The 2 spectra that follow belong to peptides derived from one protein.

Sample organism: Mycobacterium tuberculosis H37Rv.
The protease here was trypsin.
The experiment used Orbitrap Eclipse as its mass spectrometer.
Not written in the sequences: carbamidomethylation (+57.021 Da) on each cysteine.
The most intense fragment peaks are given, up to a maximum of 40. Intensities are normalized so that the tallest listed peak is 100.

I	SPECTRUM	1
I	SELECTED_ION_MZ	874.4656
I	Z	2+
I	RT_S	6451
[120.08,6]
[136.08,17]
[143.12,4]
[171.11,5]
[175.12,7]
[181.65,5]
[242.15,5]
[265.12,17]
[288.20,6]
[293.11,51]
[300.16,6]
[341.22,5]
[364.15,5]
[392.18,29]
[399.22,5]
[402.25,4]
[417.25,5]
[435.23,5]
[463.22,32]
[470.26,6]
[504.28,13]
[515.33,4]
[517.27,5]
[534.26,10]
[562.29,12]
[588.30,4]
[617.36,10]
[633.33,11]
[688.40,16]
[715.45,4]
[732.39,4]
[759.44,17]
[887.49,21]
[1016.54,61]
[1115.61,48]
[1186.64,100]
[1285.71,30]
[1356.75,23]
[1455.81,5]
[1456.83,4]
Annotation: 175.12 (y1 +R) | 288.20 (y2 +L) | 417.25 (y3 +E) | 504.28 (y4 +S) | 617.36 (y5 +L) | 688.40 (y6 +A) | 759.44 (y7 +A) | 887.49 (y8 +Q) | 1016.54 (y9 +E) | 1115.61 (y10 +V) | 1186.64 (y11 +A) | 1285.71 (y12 +V) | 1356.75 (y13 +A) | 1455.81 (y14 +V) | 293.11 (b2 +YE) | 392.18 (b3 +V) | 463.22 (b4 +A) | 562.29 (b5 +V) | 633.33 (b6 +A) | 732.39 (b7 +V) | 265.12 (a2) | 435.23 (a4) | 143.12 (internal VA-CO) | 171.11 (internal VA) | 242.15 (internal AVA) | 300.16 (internal EVA) | 341.22 (internal VAVA) | 399.22 (internal EVAV) | 136.08 (Imm-Y)
Best match: YEVAVAVEQAALSELR (prob. 99%)

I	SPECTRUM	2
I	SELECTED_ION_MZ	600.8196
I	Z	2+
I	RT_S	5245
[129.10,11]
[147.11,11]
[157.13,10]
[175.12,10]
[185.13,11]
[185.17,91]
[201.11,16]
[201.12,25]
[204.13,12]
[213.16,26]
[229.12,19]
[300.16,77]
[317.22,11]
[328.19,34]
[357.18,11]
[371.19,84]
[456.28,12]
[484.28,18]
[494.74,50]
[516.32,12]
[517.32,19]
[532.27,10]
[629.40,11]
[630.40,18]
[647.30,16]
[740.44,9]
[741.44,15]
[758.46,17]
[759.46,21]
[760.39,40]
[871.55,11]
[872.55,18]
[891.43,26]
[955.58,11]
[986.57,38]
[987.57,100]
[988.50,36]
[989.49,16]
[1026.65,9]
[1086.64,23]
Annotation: 175.12 (y1 +R) | 532.27 (y4 +EVE) | 647.30 (y5 +D) | 760.39 (y6 +L) | 891.43 (y7 +M) | 494.74 (y8(2+) +P) | 213.16 (b2 +VL) | 185.17 (a2)
Best match: VLPMLDEVER (prob. 99%)
Likely co-fragmented peptide: IVDIQLAQLGK (2+, m/z 599.36): 147.11 (y1) | 204.13 (y2) | 317.22 (y3) | 328.19 (b3) | 516.32 (y5) | 629.40 (y6)

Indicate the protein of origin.
Putative citrate synthase 2 (citA, P9WPD3).

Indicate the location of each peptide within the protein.
VLPMLDEVER (218-227), YEVAVAVEQAALSELR (275-290).

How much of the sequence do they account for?
Covered: 26 of 373 residues = 7%.